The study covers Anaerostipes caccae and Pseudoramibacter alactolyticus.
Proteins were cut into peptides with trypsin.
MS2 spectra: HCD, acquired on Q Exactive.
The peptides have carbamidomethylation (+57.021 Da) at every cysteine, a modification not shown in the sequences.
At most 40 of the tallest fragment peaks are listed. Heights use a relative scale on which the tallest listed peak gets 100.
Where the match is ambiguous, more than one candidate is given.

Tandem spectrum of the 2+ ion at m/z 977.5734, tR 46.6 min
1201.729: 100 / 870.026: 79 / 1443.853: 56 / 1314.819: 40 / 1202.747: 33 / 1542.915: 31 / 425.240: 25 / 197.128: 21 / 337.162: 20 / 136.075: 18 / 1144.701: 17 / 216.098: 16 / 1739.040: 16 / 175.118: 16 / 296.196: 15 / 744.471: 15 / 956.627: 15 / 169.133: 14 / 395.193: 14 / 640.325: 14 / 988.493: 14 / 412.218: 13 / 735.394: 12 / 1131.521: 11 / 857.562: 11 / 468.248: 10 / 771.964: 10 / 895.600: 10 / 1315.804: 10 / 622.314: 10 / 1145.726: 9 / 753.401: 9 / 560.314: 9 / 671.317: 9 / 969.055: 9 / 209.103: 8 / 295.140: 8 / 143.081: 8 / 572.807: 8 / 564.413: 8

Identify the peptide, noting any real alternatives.
NTPVVELGSTVIKEAIKR, almost certain

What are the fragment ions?
169.133: PV-CO internal; 175.118: y1; 197.128: PV internal; 216.098: b2; 295.140: b3-H2O; 296.196: PVV internal; 395.193: b4-NH3; 412.218: b4; 425.240: PVVE internal; 622.314: b6-H2O; 640.325: b6; 735.394: b7-H2O; 744.471: y6; 771.964: y14 2+; 857.562: y7; 870.026: y16 2+; 956.627: y8; 969.055: precursor-NH3 2+; 1144.701: y10; 1201.729: y11; 1314.819: y12; 1443.853: y13; 1542.915: y14; 1739.040: y16

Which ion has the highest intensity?
The ion y11 gives the peak at m/z 1201.729; it corresponds to the last 11 residues (GSTVIKEAIKR), charge 1+.

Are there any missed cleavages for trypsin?
Yes: after K13 and K17 (2 in all).

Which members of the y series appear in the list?
y1, y6, y7, y8, y10, y11, y12, y13, y14 and y16.